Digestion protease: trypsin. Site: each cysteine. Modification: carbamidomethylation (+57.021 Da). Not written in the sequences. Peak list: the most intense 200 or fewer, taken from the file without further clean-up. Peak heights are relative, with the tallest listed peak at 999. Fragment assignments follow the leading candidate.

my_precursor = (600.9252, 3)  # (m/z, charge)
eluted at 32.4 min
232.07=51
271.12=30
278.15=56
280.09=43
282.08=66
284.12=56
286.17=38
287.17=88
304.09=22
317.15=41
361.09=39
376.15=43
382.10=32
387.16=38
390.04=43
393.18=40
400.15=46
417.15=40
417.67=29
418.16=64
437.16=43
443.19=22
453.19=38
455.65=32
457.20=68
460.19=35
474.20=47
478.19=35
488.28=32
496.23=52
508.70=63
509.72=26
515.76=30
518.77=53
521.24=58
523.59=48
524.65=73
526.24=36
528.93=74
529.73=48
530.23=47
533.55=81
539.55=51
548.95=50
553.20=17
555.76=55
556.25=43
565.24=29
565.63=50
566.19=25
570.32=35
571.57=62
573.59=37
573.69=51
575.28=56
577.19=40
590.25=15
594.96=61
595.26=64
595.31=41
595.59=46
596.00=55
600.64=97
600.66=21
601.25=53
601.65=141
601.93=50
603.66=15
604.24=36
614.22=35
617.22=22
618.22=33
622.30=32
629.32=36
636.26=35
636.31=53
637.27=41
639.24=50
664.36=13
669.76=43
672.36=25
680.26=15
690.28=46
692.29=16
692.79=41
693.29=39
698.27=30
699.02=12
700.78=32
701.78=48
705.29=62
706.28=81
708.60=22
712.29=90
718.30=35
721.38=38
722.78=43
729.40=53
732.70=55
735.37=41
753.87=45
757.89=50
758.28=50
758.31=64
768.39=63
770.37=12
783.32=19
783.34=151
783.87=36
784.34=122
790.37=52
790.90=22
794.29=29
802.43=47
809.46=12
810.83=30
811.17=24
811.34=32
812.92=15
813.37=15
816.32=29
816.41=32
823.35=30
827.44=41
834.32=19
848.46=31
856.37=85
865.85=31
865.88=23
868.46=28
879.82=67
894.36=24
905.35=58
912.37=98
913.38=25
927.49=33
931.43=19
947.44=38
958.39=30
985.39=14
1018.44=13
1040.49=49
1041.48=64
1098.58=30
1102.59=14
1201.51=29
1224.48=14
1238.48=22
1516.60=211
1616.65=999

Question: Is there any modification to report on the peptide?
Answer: No.

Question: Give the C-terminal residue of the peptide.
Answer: Lysine (K).

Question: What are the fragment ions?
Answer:
m/z 393.18: y3
m/z 712.29: y6
m/z 783.34: y7
m/z 912.37: y8
m/z 1040.49: y9
m/z 636.26: y11^2
m/z 700.78: y12^2
m/z 758.31: y13^2
m/z 1616.65: y14
m/z 1018.44: b9
m/z 509.72: b9^2
m/z 376.15: y3-NH3
m/z 637.27: y5-H2O
m/z 894.36: y8-H2O
m/z 692.29: y12-NH3^2
m/z 856.37: y15-H2O^2
m/z 565.24: b11-NH3^2
m/z 595.26: precursor-NH3^3
m/z 595.59: precursor-NH3^3 iso1
m/z 784.34: y7 iso1
m/z 913.38: y8 iso1

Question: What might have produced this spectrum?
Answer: AITDEACKEAGFDDMK
How sure: 0.99
Also possible: none

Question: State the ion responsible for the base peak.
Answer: You are looking at y14 at m/z 1616.65, which corresponds to the last 14 residues (TDEACKEAGFDDMK), charge 1+.

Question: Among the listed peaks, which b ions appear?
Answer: b9.

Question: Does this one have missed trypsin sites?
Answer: The number of missed sites is 1: after K8.